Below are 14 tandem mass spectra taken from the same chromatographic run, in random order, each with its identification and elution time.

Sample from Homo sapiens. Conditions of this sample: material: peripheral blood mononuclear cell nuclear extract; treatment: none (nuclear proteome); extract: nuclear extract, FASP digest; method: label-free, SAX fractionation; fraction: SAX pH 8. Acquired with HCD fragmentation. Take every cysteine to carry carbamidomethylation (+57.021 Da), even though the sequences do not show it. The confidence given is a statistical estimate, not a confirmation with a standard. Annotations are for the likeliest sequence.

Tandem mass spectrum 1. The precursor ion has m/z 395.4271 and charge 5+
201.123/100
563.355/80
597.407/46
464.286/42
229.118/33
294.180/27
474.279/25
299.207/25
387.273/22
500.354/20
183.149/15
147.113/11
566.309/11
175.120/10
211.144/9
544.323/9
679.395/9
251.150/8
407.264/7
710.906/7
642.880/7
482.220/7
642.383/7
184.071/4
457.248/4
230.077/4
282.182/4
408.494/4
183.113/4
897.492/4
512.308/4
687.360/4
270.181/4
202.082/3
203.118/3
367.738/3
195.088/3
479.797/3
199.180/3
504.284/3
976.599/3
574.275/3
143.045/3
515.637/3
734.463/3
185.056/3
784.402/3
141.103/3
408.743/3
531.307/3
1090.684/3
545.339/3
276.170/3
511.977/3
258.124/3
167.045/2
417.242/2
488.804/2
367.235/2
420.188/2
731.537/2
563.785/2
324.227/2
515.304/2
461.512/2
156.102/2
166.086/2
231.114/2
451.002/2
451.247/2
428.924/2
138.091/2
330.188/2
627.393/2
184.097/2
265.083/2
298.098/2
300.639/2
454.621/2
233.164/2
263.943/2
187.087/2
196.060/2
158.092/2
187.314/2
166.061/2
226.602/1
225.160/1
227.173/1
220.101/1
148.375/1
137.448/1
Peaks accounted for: y1 = 175.120, y3 = 387.273, y4 = 500.354, y5 = 597.407, y5^2 = 299.207, y6 = 734.463, y6^2 = 367.738, y8 = 976.599, y8^2 = 488.804, y9^2 = 545.339, y11^2 = 642.383, y12^2 = 710.906, y12^3 = 474.279, y13^3 = 511.977, y14^3 = 544.323, b10^2 = 563.785, y1-NH3 = 158.092, y8-H2O^2 = 479.797, int PLL = 324.227, y13^3 13C = 512.308, y11^2 13C = 642.880
Sequence: INDPIHGHIELHPLLVR
Reliability: very high, 98%
Elution time: 183.7 minutes

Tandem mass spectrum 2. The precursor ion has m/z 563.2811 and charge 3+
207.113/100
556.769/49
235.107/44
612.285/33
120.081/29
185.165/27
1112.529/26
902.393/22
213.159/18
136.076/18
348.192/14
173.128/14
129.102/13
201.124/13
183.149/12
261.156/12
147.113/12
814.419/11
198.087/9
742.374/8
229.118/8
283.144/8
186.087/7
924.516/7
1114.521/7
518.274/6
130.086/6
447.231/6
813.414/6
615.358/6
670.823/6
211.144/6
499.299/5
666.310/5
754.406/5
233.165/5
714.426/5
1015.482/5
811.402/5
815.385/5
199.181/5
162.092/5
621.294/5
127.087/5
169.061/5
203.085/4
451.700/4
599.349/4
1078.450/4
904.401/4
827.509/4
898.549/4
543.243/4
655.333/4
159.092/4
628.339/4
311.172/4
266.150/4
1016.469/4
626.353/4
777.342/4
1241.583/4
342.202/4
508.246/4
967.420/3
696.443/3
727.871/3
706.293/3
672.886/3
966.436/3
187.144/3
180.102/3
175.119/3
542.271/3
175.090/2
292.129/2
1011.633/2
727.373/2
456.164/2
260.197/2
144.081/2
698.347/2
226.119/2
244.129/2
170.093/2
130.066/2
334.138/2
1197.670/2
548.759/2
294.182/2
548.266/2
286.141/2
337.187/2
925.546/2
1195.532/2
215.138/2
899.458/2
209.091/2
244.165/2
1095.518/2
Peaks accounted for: y1 = 147.113, y2 = 261.156, y3 = 447.231, y4 = 518.274, y5 = 655.333, y7 = 902.393, y7^2 = 451.700, y8 = 1015.482, y8^2 = 508.246, y9 = 1112.529, y9^2 = 556.769, y11^2 = 670.823, y12^2 = 727.373, b2 = 235.107, b3 = 348.192, b11 = 1241.583, b11^2 = 621.294, y1-H2O = 129.102, y1-NH3 = 130.086, y2-NH3 = 244.129, y9-NH3 = 1095.518, y10-H2O^2 = 612.285, a2 = 207.113, int IS-CO = 173.128, int PI-CO = 183.149, int LV-CO = 185.165, int IS = 201.124, int PI = 211.144, int LV = 213.159, int VE = 229.118, int LVE = 342.202, int SCHA = 456.164, F immonium = 120.081, W immonium = 159.092, y12^2 13C = 727.871
Sequence: SFLVEPISCHAWNK
Reliability: very high, 99%
Elution time: 185.1 minutes

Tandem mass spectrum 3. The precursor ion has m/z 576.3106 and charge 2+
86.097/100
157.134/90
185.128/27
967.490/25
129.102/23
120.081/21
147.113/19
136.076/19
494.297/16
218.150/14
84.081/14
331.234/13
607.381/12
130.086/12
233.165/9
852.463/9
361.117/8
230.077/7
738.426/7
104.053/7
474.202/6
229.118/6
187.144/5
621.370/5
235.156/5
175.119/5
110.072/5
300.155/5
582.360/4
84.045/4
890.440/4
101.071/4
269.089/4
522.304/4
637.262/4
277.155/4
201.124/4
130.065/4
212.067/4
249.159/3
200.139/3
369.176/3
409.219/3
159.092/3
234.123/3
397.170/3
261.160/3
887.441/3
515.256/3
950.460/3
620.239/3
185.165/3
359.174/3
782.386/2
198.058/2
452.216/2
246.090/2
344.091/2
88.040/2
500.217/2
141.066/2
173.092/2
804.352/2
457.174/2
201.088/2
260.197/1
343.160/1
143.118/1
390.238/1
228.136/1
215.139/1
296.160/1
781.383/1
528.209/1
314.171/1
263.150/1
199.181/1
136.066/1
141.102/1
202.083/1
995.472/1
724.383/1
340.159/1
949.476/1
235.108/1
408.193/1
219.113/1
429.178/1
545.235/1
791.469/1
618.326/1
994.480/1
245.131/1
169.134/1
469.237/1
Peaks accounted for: y1 = 147.113, y2 = 218.150, y3 = 331.234, y4 = 494.297, y5 = 607.381, y6 = 738.426, y7 = 852.463, y8 = 967.490, b2 = 185.128, b3 = 300.155, b5 = 545.235, y1-H2O = 129.102, y1-NH3 = 130.086, y2-H2O = 200.139, y2-NH3 = 201.124, y8-H2O = 949.476, y8-NH3 = 950.460, b4-NH3 = 397.170, b5-NH3 = 528.209, b7-NH3 = 804.352, a2 = 157.134, int DN-CO = 202.083, int LD = 229.118, int DN = 230.077, int ML = 245.131, int NM = 246.090, int LY-CO = 249.159, int LY = 277.155, int LDN = 343.160, int NML = 359.174, int DNM = 361.117, int LYL = 390.238, int MLY = 408.193, int LDNM = 474.202, K-NH3 immonium = 84.081, L/I immonium = 86.097, D immonium = 88.040, M immonium = 104.053, Y immonium = 136.076
Sequence: ALDNMLYLAK
Reliability: very high, 99%
Elution time: 193.5 minutes

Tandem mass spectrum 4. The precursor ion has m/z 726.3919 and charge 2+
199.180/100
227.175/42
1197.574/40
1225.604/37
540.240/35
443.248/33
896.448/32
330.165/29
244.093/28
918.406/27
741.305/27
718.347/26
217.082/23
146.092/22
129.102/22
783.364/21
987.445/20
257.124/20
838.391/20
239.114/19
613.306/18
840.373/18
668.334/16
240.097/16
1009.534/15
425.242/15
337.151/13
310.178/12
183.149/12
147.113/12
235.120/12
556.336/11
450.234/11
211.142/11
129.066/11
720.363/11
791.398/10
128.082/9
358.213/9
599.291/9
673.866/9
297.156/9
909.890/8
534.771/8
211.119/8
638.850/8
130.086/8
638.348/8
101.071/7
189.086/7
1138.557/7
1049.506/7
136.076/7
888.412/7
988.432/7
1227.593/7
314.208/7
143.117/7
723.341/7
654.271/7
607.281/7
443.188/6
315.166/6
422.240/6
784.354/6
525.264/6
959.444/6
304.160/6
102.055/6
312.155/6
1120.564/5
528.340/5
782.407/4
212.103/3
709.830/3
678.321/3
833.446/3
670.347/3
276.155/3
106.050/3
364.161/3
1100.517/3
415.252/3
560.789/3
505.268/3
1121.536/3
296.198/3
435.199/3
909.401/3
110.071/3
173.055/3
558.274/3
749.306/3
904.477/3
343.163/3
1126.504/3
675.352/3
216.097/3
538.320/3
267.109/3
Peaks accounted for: y1 = 106.050, y4 = 443.188, y5 = 540.240, y6 = 668.334, y7 = 783.364, y8 = 896.448, y9 = 1009.534, y9^2 = 505.268, y10 = 1138.557, y11 = 1225.604, y11^2 = 613.306, b2 = 227.175, b3 = 314.208, b4 = 443.248, b5 = 556.336, b11^2 = 638.348, b12^2 = 673.866, y10-H2O = 1120.564, y10-NH3 = 1121.536, y10-H2O^2 = 560.789, b3-H2O = 296.198, b4-H2O = 425.242, b5-H2O = 538.320, a2 = 199.180, a4 = 415.252, a5 = 528.340, int ISE-H2O = 312.155, int ISE = 330.165, int PHE = 364.161, int PHEA = 435.199, E immonium = 102.055, H immonium = 110.071, b11^2 13C = 638.850
Sequence: LISEILDKPHEAS
Reliability: very high, 99%
Elution time: 117.9 minutes

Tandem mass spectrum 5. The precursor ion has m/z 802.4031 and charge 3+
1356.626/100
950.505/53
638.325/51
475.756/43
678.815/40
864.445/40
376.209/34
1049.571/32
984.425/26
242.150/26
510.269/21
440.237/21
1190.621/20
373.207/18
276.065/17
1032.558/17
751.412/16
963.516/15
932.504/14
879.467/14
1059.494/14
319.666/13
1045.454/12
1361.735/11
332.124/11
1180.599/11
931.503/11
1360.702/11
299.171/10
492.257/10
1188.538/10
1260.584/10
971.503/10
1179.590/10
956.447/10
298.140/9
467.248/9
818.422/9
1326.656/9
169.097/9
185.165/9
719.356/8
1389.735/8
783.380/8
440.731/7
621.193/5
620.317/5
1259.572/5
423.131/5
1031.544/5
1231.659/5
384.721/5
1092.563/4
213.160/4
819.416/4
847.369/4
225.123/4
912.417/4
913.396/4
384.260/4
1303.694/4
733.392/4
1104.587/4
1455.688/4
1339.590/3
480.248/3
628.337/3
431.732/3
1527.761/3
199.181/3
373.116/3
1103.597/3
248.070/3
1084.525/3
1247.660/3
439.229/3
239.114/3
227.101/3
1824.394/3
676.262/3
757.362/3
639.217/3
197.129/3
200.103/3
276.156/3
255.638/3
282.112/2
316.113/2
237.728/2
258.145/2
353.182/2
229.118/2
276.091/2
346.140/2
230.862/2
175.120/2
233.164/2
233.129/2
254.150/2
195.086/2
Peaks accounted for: y2 = 276.156, y3 = 373.207, y6 = 783.380, y7 = 912.417, y8 = 1059.494, y9 = 1188.538, y10 = 1259.572, y11 = 1356.626, y11^2 = 678.815, y12 = 1455.688, b2 = 239.114, b4 = 439.229, b5 = 510.269, b5^2 = 255.638, b6 = 638.325, b6^2 = 319.666, b7 = 751.412, b7^2 = 376.209, b8 = 879.467, b8^2 = 440.237, b9 = 950.505, b9^2 = 475.756, b10 = 1049.571, y2-H2O = 258.145, y11-NH3 = 1339.590, b5-H2O = 492.257, b6-H2O = 620.317, b7-H2O = 733.392, b9-H2O = 932.504, b9-NH3^2 = 467.248, b10-NH3 = 1032.558, int PA = 169.097, int VP = 197.129, int AQ = 200.103, int PE = 227.101, int QL = 242.150, int PAE = 298.140, int QAV = 299.171
Sequence: HTSLAQLQAVPAEFECIHPEK
Reliability: very high, 99%
Elution time: 214.1 minutes

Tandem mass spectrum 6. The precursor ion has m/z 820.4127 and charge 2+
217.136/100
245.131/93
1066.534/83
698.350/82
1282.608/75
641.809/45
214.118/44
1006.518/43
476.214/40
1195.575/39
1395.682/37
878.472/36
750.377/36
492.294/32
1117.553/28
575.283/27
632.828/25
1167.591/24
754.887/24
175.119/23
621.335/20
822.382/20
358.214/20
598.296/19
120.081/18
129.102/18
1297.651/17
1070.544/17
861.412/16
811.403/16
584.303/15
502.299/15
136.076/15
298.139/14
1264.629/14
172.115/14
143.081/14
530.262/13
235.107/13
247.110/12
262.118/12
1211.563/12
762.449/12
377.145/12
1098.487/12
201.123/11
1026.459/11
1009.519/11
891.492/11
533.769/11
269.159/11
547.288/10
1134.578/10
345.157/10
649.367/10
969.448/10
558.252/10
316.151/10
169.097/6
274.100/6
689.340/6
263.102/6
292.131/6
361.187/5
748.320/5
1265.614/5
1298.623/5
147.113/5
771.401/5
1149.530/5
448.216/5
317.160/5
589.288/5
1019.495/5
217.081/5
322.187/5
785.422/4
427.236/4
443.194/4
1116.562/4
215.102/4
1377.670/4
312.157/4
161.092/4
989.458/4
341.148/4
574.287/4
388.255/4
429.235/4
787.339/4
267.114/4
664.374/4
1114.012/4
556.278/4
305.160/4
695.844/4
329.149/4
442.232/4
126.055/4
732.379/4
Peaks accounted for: y1 = 175.119, y2 = 322.187, y4 = 492.294, y5 = 621.335, y6 = 750.377, y7 = 878.472, y8 = 1009.519, y9 = 1066.534, y9^2 = 533.769, y10 = 1195.575, y10^2 = 598.296, y11 = 1282.608, y11^2 = 641.809, y12 = 1395.682, y12^2 = 698.350, y13^2 = 754.887, b2 = 245.131, b3 = 358.214, b5 = 574.287, b9 = 1019.495, y2-NH3 = 305.160, y10-H2O^2 = 589.288, y12-H2O = 1377.670, y12-H2O^2 = 689.340, b4-H2O = 427.236, b5-H2O = 556.278, a2 = 217.136, p-H2O^2 = 811.403, int LS = 201.123, int SE = 217.081, F immonium = 120.081
Sequence: MLLSEGMKEEGLFR
Reliability: very high, 99%
Elution time: 201.6 minutes

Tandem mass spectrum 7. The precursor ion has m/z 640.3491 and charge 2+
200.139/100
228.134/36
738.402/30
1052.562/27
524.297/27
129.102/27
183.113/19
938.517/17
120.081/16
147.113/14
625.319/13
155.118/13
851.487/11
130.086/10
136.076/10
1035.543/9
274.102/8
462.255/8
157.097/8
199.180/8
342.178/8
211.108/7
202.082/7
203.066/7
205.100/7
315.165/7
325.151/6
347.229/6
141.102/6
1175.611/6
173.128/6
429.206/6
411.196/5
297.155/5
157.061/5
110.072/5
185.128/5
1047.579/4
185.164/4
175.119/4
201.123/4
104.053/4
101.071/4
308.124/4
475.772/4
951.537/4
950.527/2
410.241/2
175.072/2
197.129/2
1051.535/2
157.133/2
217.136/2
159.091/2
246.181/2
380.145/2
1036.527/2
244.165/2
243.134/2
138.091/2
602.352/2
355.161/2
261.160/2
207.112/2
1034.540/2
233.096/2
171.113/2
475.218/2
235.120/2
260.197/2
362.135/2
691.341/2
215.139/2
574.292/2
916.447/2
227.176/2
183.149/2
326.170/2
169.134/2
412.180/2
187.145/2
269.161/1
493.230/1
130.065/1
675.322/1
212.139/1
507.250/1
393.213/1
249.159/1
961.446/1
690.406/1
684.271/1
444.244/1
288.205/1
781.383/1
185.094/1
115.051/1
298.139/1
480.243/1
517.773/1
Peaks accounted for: y1 = 147.113, y2 = 246.181, y3 = 347.229, y4 = 462.255, y5 = 625.319, y6 = 738.402, y7 = 851.487, y8 = 938.517, y9 = 1052.562, b2 = 228.134, b3 = 342.178, b4 = 429.206, y1-H2O = 129.102, y1-NH3 = 130.086, y4-H2O = 444.244, y9-NH3 = 1035.543, b2-NH3 = 211.108, b3-NH3 = 325.151, b4-H2O = 411.196, b4-NH3 = 412.180, b8-NH3 = 916.447, a2 = 200.139, int SI-CO = 173.128, int SI-H2O = 183.113, int IL-CO = 199.180, int SI = 201.123, int NS = 202.082, int IL = 227.176, int LNS-H2O = 297.155, int LNS = 315.165, int YDT-H2O = 362.135, int YDT = 380.145, int LYDT = 493.230, Y immonium = 136.076
Sequence: NLNSILYDTVK
Reliability: very high, 99%
Elution time: 198.6 minutes

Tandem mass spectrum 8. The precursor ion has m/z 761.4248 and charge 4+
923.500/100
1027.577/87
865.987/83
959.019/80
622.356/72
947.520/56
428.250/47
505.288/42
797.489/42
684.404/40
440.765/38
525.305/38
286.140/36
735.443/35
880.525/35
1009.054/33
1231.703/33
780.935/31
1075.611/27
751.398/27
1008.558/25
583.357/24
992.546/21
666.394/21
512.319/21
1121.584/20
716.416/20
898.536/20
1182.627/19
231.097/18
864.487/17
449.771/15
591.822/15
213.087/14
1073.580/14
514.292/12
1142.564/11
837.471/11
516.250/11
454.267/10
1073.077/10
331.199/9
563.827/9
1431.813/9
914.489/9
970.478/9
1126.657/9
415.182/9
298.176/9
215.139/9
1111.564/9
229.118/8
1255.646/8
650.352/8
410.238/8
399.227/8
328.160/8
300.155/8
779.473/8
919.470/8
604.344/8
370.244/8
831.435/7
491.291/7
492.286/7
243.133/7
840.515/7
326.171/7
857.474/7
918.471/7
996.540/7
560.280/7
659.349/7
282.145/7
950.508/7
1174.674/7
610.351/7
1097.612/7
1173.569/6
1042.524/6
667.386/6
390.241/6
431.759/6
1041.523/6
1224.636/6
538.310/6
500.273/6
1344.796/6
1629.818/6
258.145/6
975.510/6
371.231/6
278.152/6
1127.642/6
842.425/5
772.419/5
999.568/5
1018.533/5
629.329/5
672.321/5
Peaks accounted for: y3 = 331.199, y4 = 428.250, y5 = 525.305, y6 = 622.356, y7 = 735.443, y9 = 947.520, y10 = 1075.611, y10^2 = 538.310, y11 = 1174.674, y12 = 1231.703, y13 = 1344.796, y14 = 1431.813, y14^2 = 716.416, y15^2 = 780.935, y16^2 = 837.471, y17^2 = 865.987, y18^2 = 923.500, y19^2 = 959.019, y20^2 = 1008.558, y21^2 = 1073.077, b3 = 370.244, b5 = 512.319, b6 = 583.357, b7 = 684.404, b8 = 797.489, b9 = 898.536, b9^2 = 449.771, b10 = 1027.577, b10^2 = 514.292, b11 = 1126.657, b11^2 = 563.827, y4-H2O = 410.238, y6-H2O = 604.344, y15-NH3^2 = 772.419, y17-NH3^2 = 857.474, y18-H2O^2 = 914.489, y19-NH3^2 = 950.508, b7-H2O = 666.394, b8-H2O = 779.473, b8-H2O^2 = 390.241, b9-H2O = 880.525, b9-H2O^2 = 440.765, b10-H2O^2 = 505.288, int PD = 213.087, int TL = 215.139, int EV = 229.118, int TE = 231.097, int IE = 243.133, int SLG = 258.145, int PPS = 282.145, int VAN[Deamidated] = 286.140, int EVA = 300.155, int PDL = 326.171, int EVAN[Deamidated] = 415.182, int KPDL = 454.267, y20^2 13C = 1009.054, y21^2 13C = 1073.580
Sequence: KLQAAATLTEVAN[Deamidated]GIESLGVKPDLPPPPSK
Reliability: very high, 99%
Elution time: 238.7 minutes

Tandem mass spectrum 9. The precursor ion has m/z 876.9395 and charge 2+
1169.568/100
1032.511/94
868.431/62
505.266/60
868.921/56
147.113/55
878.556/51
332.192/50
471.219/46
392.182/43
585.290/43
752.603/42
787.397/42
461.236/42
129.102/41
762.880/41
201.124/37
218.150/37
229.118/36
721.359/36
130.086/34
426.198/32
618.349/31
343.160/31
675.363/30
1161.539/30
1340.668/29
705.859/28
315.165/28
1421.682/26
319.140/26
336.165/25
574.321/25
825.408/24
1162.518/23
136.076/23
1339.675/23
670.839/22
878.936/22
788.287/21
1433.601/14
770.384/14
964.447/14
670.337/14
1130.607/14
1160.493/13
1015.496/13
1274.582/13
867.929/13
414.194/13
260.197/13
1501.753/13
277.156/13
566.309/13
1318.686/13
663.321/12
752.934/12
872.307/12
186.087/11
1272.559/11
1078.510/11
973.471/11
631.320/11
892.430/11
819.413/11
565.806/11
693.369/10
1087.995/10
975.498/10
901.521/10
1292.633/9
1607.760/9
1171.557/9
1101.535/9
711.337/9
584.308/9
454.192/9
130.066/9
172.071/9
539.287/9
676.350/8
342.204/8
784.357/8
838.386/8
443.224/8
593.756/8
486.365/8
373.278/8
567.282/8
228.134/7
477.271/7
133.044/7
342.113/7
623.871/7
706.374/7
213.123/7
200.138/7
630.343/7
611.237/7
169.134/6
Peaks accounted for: y1 = 147.113, y2 = 218.150, y3 = 332.192, y4 = 461.236, y5 = 574.321, y6 = 675.363, y8 = 975.498, y9 = 1032.511, y10 = 1169.568, y10^2 = 585.290, y12 = 1339.675, y12^2 = 670.337, y13^2 = 705.859, y14^2 = 762.880, y15^2 = 819.413, b2 = 229.118, b3 = 343.160, b4 = 414.194, b5 = 471.219, b6 = 584.308, b7 = 721.359, b9 = 892.430, b10 = 1078.510, b12 = 1292.633, b13 = 1421.682, b13^2 = 711.337, y1-H2O = 129.102, y1-NH3 = 130.086, y2-H2O = 200.138, y4-H2O = 443.224, y9-NH3 = 1015.496, b5-NH3 = 454.192, b6-NH3 = 567.282, b11-H2O = 1161.539, b11-NH3 = 1162.518, a2 = 201.124, a3 = 315.165, a7 = 693.369, p-H2O^2 = 867.929, p-NH3^2 = 868.431, int GN = 172.071, int NA = 186.087, int LN = 228.134, y12^2 13C = 670.839, y12 13C = 1340.668
Sequence: DLNAGLHGNWTLENAK
Reliability: very high, 99%
Elution time: 165.8 minutes

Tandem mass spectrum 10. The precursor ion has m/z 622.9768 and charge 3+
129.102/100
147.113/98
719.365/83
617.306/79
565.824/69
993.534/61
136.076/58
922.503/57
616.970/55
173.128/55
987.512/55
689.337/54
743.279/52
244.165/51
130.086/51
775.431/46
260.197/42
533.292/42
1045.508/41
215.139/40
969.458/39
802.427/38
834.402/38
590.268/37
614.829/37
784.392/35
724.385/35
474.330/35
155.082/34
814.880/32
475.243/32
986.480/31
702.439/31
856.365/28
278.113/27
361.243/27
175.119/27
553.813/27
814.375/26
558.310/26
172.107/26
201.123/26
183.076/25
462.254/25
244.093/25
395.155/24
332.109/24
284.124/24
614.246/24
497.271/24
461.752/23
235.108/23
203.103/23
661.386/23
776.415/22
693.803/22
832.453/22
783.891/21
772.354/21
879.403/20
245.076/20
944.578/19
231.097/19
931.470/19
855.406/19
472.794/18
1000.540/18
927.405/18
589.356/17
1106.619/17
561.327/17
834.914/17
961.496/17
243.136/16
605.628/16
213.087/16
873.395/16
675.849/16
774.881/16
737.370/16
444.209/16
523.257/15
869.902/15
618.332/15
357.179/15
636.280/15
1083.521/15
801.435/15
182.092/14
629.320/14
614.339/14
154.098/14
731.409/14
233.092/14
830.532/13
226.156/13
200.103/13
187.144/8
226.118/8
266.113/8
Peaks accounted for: y1 = 147.113, y2 = 260.197, y3 = 361.243, y5 = 533.292, y6 = 661.386, y7 = 775.431, y8 = 922.503, y8^2 = 461.752, y9 = 993.534, y9^2 = 497.271, y10 = 1106.619, y10^2 = 553.813, y11^2 = 618.332, y12^2 = 675.849, y13^2 = 719.365, y14^2 = 783.891, y15^2 = 834.402, b2 = 200.103, y1-H2O = 129.102, y1-NH3 = 130.086, y14-H2O^2 = 774.881, b2-H2O = 182.092, b2-NH3 = 183.076, b3-NH3 = 284.124, b6-H2O = 614.246, b7-H2O = 743.279, b8-H2O = 856.365, b9-H2O = 927.405, a2 = 172.107, p-H2O^3 = 616.970, int ESD = 332.109, y8^2 13C = 462.254, p-H2O^3 13C = 617.306, y14^2 13C = 784.392
Sequence: QATESDELAFNKGDTLK
Reliability: very high, 99%
Elution time: 105.3 minutes

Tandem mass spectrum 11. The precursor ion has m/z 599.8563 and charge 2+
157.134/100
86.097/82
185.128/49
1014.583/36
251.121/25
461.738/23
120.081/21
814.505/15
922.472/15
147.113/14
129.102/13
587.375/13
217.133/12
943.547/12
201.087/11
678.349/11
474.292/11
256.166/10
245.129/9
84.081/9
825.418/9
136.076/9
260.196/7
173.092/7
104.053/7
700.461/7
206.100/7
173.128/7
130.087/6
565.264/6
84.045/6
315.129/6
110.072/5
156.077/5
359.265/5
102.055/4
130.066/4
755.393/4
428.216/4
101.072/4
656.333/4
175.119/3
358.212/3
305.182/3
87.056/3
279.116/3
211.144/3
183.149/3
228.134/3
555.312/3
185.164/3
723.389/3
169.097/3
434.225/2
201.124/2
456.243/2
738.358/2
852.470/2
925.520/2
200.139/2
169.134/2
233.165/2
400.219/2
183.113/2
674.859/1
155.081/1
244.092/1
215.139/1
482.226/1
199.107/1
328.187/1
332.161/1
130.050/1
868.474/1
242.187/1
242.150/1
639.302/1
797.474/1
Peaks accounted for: y1 = 147.113, y2 = 260.196, y3 = 359.265, y4 = 474.292, y5 = 587.375, y6 = 700.461, y7 = 814.505, y8 = 943.547, y9 = 1014.583, b2 = 185.128, b3 = 256.166, y1-H2O = 129.102, y1-NH3 = 130.087, y2-H2O = 242.187, y7-NH3 = 797.474, b5-NH3 = 482.226, a2 = 157.134, int AE-CO = 173.092, int NL-CO = 200.139, int AE = 201.087, int NL = 228.134, int EN = 244.092, int AEN = 315.129, int LDV = 328.187, int IAEN = 428.216, int NLLD = 456.243, E-H2O immonium = 84.045, K-NH3 immonium = 84.081, L/I immonium = 86.097, N immonium = 87.056, E immonium = 102.055
Sequence: AIAENLLDVIK
Reliability: very high, 99%
Elution time: 235.3 minutes

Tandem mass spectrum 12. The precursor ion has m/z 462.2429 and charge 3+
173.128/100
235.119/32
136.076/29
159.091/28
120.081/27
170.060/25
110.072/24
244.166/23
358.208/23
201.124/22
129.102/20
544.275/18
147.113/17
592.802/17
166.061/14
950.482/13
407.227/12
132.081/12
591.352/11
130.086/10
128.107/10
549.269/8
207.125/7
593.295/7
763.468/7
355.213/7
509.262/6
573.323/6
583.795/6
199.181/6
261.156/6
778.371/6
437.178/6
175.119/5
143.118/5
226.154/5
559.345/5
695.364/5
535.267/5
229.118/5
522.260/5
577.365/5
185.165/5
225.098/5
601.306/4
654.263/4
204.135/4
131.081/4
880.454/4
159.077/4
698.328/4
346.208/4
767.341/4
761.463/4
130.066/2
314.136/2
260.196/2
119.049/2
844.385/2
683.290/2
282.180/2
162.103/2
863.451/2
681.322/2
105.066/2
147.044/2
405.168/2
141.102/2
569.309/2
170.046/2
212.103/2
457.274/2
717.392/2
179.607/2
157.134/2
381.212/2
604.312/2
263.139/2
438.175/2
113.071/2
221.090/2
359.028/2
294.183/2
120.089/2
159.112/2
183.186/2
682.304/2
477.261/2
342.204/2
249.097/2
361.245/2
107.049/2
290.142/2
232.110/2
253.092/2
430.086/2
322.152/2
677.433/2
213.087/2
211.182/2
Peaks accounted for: y1 = 147.113, y2 = 244.166, y3 = 407.227, y8 = 950.482, y9^2 = 544.275, y10^2 = 592.802, b2 = 201.124, b5 = 522.260, b8 = 863.451, y1-H2O = 129.102, y1-NH3 = 130.086, y2-H2O = 226.154, y9-H2O^2 = 535.267, y10-H2O^2 = 583.795, a2 = 173.128, int PH-CO = 207.125, int HS = 225.098, int DL = 229.118, int PH = 235.119, int PHS = 322.152, int DLL = 342.204, int PHSD = 437.178, H immonium = 110.072, Y immonium = 136.076
Sequence: SIPHSDLLDYPK
Reliability: very high, 99%
Elution time: 140.1 minutes

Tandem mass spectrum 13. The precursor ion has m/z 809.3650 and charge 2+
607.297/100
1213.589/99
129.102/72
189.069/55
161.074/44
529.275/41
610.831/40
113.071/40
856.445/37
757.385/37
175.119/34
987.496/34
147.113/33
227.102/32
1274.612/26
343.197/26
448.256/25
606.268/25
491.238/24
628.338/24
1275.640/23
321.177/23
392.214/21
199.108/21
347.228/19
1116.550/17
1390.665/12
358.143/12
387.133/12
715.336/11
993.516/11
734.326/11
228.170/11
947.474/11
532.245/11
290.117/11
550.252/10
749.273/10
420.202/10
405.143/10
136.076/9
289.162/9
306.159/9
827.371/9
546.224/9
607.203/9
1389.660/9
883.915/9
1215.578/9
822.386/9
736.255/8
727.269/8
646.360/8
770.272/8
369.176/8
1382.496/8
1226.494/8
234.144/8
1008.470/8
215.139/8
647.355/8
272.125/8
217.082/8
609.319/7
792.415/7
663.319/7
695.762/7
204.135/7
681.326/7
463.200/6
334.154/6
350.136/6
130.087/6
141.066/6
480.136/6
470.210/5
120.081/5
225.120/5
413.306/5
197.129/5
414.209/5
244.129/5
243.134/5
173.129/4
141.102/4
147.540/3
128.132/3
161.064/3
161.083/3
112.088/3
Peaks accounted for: y1 = 147.113, y2 = 234.144, y3 = 321.177, y4 = 392.214, y5 = 529.275, y6 = 628.338, y7 = 757.385, y8 = 856.445, y9 = 987.496, y11 = 1213.589, y11^2 = 607.297, y13^2 = 715.336, b2 = 189.069, b3 = 290.117, b4 = 405.143, y1-H2O = 129.102, y1-NH3 = 130.087, y10-NH3^2 = 550.252, b4-H2O = 387.133, a2 = 161.074, int PE-CO = 199.108, int TD = 217.082, int PE = 227.102, int PEM = 358.143
Sequence: GMTDPEMVEVHASSK
Reliability: very high, 99%
Elution time: 88.9 minutes

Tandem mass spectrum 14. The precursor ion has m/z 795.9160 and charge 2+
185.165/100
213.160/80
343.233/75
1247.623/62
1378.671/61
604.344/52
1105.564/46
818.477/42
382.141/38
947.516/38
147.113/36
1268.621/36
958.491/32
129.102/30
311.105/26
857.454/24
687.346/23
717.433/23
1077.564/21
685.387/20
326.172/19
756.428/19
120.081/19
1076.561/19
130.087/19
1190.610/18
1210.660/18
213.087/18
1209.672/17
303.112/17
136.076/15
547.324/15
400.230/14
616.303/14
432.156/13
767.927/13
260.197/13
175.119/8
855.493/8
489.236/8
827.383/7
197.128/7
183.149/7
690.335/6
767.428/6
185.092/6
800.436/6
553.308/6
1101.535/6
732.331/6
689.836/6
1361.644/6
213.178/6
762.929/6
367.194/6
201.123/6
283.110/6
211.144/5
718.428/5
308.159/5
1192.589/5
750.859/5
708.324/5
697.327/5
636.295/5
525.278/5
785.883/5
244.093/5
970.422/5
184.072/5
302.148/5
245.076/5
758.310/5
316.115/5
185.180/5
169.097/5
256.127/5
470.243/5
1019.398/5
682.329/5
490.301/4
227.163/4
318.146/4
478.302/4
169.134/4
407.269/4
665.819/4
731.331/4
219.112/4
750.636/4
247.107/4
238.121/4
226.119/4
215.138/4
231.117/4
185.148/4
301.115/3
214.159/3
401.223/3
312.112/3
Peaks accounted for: y1 = 147.113, y3 = 343.233, y4 = 490.301, y5 = 547.324, y6 = 604.344, y7 = 717.433, y8 = 818.477, y9 = 947.516, y10 = 1076.561, y11 = 1190.610, y12 = 1247.623, y13 = 1378.671, y13^2 = 689.836, b2 = 213.160, b4 = 401.223, b11 = 1101.535, y1-H2O = 129.102, y1-NH3 = 130.087, y13-NH3 = 1361.644, a2 = 185.165, int PV-CO = 169.134, int PV = 197.128, int TL = 215.138, int VM = 231.117, int NE = 244.093, int GNE = 301.115, int GFP = 302.148, int MGN = 303.112, int MGNE = 432.156, F immonium = 120.081, y13^2 13C = 690.335, y10 13C = 1077.564
Sequence: LVMGNEETLGGFPVK
Reliability: very high, 99%
Elution time: 208.0 minutes